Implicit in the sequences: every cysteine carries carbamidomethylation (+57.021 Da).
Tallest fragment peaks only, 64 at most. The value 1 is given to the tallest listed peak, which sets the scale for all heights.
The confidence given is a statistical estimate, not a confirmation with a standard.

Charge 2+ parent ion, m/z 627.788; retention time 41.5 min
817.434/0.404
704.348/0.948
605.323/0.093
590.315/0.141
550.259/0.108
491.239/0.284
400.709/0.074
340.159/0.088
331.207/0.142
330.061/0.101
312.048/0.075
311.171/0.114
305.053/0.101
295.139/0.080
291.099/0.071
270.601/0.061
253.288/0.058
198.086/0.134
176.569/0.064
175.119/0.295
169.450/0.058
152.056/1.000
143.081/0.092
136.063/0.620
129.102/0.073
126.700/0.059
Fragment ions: y(1) +R = 175.12, y(3) +GV = 331.21, y(4) +C = 491.24, y(5) +V = 590.32, y(6) +N = 704.35, y(7) +I = 817.43, b(2) +AA = 143.08, y(7)-NH3++ = 400.71, b(4)-H3PO4 = 340.16
Candidate peptides: {"AAS(+79.97)QINVCGVR": "very strong, 99%"}
Formula: C47H84N17O19PS | Explained intensity: 46% | Bonds covered: 7 of 10 | Organism: Homo sapiens | Order taken from the database: S3-Q4, G9-V10

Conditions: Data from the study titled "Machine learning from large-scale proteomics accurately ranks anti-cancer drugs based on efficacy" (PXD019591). The sample material stems from Homo sapiens. Sample conditions: material: cancer cell line. Digestion: trypsin. MS/MS acquired on Q Exactive Plus.